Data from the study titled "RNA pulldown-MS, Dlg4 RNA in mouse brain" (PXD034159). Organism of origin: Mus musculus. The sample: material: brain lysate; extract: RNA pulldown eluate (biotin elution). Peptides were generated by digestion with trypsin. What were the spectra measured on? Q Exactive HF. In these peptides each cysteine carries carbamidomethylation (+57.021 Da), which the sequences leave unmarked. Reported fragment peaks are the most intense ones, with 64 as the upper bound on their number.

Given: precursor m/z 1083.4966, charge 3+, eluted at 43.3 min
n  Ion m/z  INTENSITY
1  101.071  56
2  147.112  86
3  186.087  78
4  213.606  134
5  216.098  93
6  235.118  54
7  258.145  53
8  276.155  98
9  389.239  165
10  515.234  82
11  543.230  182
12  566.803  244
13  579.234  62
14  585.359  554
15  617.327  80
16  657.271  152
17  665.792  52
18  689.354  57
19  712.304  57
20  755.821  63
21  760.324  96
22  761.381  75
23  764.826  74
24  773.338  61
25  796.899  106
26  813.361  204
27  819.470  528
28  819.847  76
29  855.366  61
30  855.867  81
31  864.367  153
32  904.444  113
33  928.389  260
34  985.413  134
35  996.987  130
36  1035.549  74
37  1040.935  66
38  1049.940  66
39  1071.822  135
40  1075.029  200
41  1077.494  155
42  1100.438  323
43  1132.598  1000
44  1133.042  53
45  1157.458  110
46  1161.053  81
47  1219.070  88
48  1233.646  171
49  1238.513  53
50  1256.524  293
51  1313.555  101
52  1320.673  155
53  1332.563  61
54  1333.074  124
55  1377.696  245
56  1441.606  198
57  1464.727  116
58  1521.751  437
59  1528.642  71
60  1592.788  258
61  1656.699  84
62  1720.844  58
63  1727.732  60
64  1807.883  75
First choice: GSGFGHNGVDGN(+0.98)GVGQSQAGSGSTPSEPHPVLEK (99%)
Modified residues: deamidation on N12
Theoretical neutral mass: 3247.4766 Da
Matched intensity: 93%
Bonds covered: 24 of 33
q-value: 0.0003
Protein: YTH domain-containing family protein 2 (Ythdf2, Q91YT7)
Measured neutral mass: 3247.468 Da
Residues the ladder does not order: G1-H6, G8-V9, S26-E27, P28-H29, P30-V31
Fragment matches:
  147.112 y1 +K
  276.155 y2 +E
  389.239 y3 +L
  585.359 y5 +PV
  819.470 y7 +PH
  1035.549 y9 +SE
  1132.598 y10 +P
  566.803 y10^2
  1233.646 y11 +T
  617.327 y11^2
  1320.673 y12 +S
  1377.696 y13 +G
  689.354 y13^2
  1464.727 y14 +S
  1521.751 y15 +G
  761.381 y15^2
  1592.788 y16 +A
  796.899 y16^2
  1720.844 y17 +Q
  1807.883 y18 +S
  904.444 y18^2
  996.987 y20^2 +GQ
  1075.029 y22^2 +GV
  1161.053 y24^2 +GN(+0.98)
  543.230 b6
  657.271 b7 +N
  813.361 b9 +GV
  928.389 b10 +D
  985.413 b11 +G
  1100.438 b12 +N(+0.98)
  1157.458 b13 +G
  579.234 b13^2
  1256.524 b14 +V
  1313.555 b15 +G
  1441.606 b16 +Q
  1528.642 b17 +S
  764.826 b17^2
  1656.699 b18 +Q
  1727.732 b19 +A
  864.367 b19^2
  1332.563 b29^2
  258.145 y2-H2O
  1238.513 b14-H2O
  712.304 b16-H2O^2
  755.821 b17-H2O^2
  819.847 b18-H2O^2
  855.366 b19-H2O^2
  1049.940 b24-H2O^2
  515.234 a6
  1077.494 precursor-H2O^3
  186.087 int. GQ
  216.098 int. QS
  235.118 int. PH
  101.071 Q immonium
  855.867 b19-H2O^2 iso1
  1333.074 b29^2 iso1